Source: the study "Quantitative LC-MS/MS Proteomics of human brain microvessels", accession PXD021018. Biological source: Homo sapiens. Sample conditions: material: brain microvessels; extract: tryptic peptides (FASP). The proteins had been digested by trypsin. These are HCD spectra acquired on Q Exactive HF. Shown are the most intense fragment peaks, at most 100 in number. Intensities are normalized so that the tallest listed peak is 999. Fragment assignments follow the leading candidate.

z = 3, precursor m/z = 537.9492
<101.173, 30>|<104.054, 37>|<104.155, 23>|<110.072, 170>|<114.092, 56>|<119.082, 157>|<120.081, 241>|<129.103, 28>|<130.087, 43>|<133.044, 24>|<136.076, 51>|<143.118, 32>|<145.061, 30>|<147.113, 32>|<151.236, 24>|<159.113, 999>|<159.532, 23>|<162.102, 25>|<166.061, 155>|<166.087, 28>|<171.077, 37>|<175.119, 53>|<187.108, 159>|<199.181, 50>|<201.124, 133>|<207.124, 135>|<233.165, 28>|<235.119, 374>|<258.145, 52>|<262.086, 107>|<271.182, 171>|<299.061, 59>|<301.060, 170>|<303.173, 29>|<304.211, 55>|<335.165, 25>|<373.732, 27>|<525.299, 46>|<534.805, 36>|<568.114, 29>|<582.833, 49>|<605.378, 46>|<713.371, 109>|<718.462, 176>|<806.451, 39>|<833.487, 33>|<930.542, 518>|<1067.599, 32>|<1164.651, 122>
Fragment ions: 175.119 (y1 +R), 605.378 (y5), 718.462 (y6 +I), 833.487 (y7 +D), 930.542 (y8 +P), 1067.599 (y9 +H), 1164.651 (y10 +P), 582.833 (y10^2+), 713.371 (y12^2+ +TC[Carbamidomethyl]), 187.108 (b2 +SV), 525.299 (y9-H2O^2+), 159.113 (a2), 201.124 (int VT), 207.124 (int PH-CO), 235.119 (int PH), 262.086 (int TC[Carbamidomethyl]), 110.072 (immonium H), 120.081 (immonium F), 133.044 (immonium C(cam))
Putative peptide: SVTC[Carbamidomethyl]PHPDIFLVAR - 99%
Modifications: carbamidomethylation on C4 | Elemental formula: C72H114N20O20S | Calculated mass: 1610.8239 Da | Precursor error: +1.2 ppm | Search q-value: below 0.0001 | Source protein: Dedicator of cytokinesis protein 9 (DOCK9, Q9BZ29) | Residues: 465-478 | Species: Homo sapiens | Cleavage: one end was not made by the enzyme